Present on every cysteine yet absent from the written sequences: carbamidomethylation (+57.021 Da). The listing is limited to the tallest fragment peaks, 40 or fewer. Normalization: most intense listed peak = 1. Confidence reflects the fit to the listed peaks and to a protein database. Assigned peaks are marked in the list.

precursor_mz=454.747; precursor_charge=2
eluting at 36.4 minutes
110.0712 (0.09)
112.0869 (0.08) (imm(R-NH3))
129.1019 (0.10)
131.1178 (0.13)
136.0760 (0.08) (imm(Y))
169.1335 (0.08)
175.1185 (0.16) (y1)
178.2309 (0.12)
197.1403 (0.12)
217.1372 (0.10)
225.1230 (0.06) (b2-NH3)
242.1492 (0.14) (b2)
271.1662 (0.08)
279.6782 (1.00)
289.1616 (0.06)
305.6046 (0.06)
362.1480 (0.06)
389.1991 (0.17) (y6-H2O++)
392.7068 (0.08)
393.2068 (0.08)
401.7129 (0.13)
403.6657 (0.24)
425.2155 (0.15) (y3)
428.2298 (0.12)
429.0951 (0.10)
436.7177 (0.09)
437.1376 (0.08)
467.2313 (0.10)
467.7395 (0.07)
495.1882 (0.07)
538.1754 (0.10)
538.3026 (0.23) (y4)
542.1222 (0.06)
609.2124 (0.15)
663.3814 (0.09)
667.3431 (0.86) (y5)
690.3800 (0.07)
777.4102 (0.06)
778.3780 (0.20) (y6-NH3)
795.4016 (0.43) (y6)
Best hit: IQEISYR (prob. 0.95)
Formula: C40H65N11O13 | Intensity explained: 41% | Bond coverage: 5 of 6 | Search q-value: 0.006 | Measured neutral mass: 907.479 Da

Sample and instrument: Digestion was done with trypsin. Spectra were recorded on Orbitrap Fusion Lumos using HCD fragmentation.